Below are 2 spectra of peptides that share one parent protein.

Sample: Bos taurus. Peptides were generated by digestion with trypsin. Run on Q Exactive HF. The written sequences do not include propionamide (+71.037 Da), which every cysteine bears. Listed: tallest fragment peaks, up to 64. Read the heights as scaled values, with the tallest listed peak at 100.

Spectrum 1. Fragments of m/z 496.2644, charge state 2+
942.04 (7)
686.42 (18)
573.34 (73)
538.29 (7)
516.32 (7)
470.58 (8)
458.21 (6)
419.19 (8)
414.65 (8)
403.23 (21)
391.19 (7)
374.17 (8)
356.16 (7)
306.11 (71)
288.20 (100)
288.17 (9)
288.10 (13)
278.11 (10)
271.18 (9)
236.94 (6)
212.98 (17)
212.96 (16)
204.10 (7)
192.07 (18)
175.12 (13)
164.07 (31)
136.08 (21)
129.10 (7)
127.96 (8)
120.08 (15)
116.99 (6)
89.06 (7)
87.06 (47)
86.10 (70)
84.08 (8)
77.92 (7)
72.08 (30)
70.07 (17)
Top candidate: [+27.9949]-YNLGLDLR, 0.90
Peaks accounted for:
175.12: y1
288.20: y2
403.23: y3
516.32: y4
573.34: y5
686.42: y6
192.07: b1
306.11: b2
419.19: b3
271.18: y2-NH3
288.10: b2-H2O
164.07: a1
278.11: a2
391.19: a3
86.10: immonium L/I
87.06: immonium N
136.08: immonium Y

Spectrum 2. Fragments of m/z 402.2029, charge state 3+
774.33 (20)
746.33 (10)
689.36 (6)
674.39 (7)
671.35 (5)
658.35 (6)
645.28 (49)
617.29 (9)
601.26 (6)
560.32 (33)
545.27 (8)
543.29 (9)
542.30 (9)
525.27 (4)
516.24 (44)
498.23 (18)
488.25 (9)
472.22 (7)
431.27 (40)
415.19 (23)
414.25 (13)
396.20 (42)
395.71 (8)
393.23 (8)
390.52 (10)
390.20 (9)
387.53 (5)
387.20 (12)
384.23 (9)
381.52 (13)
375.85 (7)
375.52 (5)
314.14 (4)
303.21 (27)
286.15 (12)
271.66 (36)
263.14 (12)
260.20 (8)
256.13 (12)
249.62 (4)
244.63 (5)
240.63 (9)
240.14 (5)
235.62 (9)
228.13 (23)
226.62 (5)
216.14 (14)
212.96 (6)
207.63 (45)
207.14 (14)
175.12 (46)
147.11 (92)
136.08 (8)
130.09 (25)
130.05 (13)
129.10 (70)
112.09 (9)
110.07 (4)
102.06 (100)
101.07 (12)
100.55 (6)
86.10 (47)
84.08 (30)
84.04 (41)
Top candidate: [+27.9949]-TRETEEQKR, 0.90
Peaks accounted for:
175.12: y1
303.21: y2
431.27: y3
216.14: y3++
560.32: y4
689.36: y5
395.71: y6++
130.05: b1
286.15: b2
415.19: b3
516.24: b4
645.28: b5
774.33: b6
414.25: y3-NH3
207.63: y3-NH3++
542.30: y4-H2O
543.29: y4-NH3
271.66: y4-H2O++
671.35: y5-H2O
498.23: b4-H2O
249.62: b4-H2O++
314.14: b5-H2O++
102.06: a1
387.20: a3
488.25: a4
617.29: a5
746.33: a6
396.20: p-H2O+++
84.04: immonium E-H2O
84.08: immonium K-NH3
101.07: immonium Q
112.09: immonium R-NH3

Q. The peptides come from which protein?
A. Glutamate dehydrogenase 1, mitochondrial (GLUD1, P00366).

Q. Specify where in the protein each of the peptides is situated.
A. TRETEEQKR (91-99), YNLGLDLR (528-535).

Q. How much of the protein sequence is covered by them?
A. 17 of 558 amino acid residues (3%).